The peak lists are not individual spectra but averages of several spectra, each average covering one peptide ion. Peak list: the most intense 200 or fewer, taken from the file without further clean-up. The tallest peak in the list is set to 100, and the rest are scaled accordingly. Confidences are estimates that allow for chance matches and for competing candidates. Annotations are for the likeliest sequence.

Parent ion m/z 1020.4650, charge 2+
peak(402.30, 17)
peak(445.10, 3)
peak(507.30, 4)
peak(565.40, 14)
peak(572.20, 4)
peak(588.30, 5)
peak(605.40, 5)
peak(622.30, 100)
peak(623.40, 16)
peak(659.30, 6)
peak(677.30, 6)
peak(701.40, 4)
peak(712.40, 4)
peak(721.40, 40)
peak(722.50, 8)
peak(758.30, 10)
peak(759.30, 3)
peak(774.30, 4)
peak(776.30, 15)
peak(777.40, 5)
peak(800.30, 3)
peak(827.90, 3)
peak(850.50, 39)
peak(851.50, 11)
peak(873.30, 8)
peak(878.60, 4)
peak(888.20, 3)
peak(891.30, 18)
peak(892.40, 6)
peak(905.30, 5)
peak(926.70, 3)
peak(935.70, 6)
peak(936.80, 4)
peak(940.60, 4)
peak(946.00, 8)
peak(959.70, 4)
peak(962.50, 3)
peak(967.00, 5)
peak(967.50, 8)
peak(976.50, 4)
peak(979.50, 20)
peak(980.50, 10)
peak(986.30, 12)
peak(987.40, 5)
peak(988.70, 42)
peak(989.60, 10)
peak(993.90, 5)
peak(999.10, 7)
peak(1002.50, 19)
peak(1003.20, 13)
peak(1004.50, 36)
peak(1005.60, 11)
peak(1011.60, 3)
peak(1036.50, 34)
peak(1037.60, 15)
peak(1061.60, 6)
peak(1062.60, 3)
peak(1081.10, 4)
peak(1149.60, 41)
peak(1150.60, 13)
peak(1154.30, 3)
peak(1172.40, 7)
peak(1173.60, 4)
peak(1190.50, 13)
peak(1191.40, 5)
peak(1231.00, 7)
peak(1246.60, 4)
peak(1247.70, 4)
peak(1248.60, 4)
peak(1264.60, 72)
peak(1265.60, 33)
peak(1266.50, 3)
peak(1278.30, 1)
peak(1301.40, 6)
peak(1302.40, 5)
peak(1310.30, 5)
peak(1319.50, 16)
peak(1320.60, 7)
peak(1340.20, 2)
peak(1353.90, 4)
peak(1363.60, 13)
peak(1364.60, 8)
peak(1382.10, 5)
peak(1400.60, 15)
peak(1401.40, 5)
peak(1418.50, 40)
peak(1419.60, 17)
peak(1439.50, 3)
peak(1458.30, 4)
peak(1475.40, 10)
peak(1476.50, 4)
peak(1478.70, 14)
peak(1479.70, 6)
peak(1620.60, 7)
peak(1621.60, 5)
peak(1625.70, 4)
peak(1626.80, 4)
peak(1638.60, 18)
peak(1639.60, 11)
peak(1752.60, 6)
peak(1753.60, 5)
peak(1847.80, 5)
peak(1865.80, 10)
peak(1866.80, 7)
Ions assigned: 622.30: y5; 1264.60: y11; 1149.60: y10; 721.40: y6; 1418.50: b13; 850.50: y7; 1004.50: b9; 1036.50: y9; 1265.60: y11 M+1; 979.50: y8; 1638.60: b15; 891.30: b8; 1419.60: b13 M+1; 402.30: y3; 623.40: y5 M+1; 1319.50: b12; 776.30: b7; 1037.60: y9 M+1; 1400.60: b13-18; 565.40: y4; 1478.70: y13; 1150.60: y10 M+1; 1190.50: b11; 1363.60: y12; 1005.60: b9 M+1; 1639.60: b15 M+1; 851.50: y7 M+1; 758.30: b7-18; 1865.80: b17; 980.50: y8 M+1; 873.30: b8-18; 1364.60: y12 M+1; 722.50: y6 M+1; 1620.60: b15-18; 1866.80: b17 M+1; 1320.60: b12 M+1; 1172.40: b11-18; 677.30: b6; 1752.60: b16; 1479.70: y13 M+1; 892.40: b8 M+1; 659.30: b6-18; 1401.40: b13-18 M+1; 1191.40: b11 M+1; 1753.60: b16 M+1; 1847.80: b17-18; 1621.60: b15-18 M+1; 777.40: b7 M+1; 1626.80: y14 M+1; 1625.70: y14; 1246.60: y11-18; 1173.60: b11-18 M+1; 1247.70: y11-18 M+1; 962.50: y8-17; 1011.60: precursor-18^2
Leading candidate: VADEM(+15.99)DVDLGEEVGYNIR (confidence 0.99)
Formula: C85H134N22O34S | Intensity explained: 75% | Source protein: Probable pre-mRNA-splicing factor ATP-dependent RNA helicase prp43 (prp43, O42945) | Protein positions: 142-159 | Protein's organism: Schizosaccharomyces pombe | Order not shown by the fragments: V1-E4

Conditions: Sample organism: Schizosaccharomyces pombe. The data were collected using CID fragmentation. The fragment scans are low resolution (about ±0.5 m/z).